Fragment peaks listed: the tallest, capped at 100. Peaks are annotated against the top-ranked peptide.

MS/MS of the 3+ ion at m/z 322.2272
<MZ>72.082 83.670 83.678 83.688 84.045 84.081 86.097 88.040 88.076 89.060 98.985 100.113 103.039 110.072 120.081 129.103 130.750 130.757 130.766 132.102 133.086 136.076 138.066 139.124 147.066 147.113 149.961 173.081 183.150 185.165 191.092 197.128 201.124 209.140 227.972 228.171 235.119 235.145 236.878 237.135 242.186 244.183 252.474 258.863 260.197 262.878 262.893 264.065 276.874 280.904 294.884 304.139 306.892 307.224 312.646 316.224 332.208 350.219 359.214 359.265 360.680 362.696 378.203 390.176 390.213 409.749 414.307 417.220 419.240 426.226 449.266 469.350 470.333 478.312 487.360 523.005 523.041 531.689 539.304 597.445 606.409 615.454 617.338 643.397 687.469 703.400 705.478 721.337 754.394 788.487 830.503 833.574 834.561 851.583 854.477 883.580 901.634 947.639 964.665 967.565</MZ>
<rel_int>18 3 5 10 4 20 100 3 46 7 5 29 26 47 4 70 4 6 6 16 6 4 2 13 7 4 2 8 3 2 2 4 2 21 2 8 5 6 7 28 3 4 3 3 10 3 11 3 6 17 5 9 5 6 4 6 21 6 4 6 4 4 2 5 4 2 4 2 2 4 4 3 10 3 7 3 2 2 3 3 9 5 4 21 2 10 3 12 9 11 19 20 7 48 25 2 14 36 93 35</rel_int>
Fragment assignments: 132.10: y1 +L, 260.20: y2 +K, 359.27: y3 +V, 487.36: y4 +K, 244.18: y4^2+, 615.45: y5 +K, 414.31: y7^2+ +VL, 237.14: b2 +HV, 350.22: b3 +L, 478.31: b4 +K, 606.41: b5 +K, 705.48: b6 +V, 833.57: b7 +K, 242.19: y2-H2O, 469.35: y4-H2O, 470.33: y4-NH3, 332.21: b3-H2O, 687.47: b6-H2O, 209.14: a2, 316.22: precursor-H2O^3+, 964.67: precursor, 72.08: V immonium, 84.08: K-NH3 immonium, 86.10: L/I immonium, 110.07: H immonium
Top candidate: HVLKKVKL, secure
PTMs: none
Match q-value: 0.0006
Taxon: Homo sapiens
Neutral mass: 963.660 Da
Stretches of unproven order: none

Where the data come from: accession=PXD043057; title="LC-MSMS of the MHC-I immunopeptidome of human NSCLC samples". The sample analysed here came from Homo sapiens. No protease was added before measurement. Source instrument: orbitrap.